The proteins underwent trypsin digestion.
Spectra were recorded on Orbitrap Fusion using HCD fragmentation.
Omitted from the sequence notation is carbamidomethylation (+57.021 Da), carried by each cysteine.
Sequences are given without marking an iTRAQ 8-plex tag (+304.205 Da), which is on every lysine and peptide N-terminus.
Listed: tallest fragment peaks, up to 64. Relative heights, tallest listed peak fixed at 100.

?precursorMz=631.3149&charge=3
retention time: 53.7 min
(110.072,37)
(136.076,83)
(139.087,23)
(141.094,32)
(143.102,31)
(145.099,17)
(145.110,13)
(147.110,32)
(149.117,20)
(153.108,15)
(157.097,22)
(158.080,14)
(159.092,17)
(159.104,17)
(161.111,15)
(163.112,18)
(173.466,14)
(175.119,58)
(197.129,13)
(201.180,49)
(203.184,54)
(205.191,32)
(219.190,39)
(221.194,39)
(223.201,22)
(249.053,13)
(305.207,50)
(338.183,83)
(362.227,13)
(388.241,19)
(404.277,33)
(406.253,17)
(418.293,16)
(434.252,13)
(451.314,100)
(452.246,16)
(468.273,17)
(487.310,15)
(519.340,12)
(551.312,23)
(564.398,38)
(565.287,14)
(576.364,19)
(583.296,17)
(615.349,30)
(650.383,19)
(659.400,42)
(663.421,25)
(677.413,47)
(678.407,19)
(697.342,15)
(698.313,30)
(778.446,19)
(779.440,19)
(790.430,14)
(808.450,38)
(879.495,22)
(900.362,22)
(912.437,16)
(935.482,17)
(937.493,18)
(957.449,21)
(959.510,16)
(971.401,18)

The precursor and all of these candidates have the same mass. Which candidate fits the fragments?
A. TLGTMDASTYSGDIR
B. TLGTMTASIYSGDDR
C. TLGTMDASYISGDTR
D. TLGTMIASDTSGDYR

D; TLGTMIASDTSGDYR. Count the b and y ions that match: 6 for A, 6 for B, 6 for C and 10 for D.

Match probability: 99%
Assignments:
immonium Y 136.076
y1 175.119
y2 338.183
b1 406.253
b2 519.340
b3 576.364
b4-18 659.400
b4 677.413
y6 698.313
b5-18 790.430
b5 808.450
y8 900.362
y9 971.401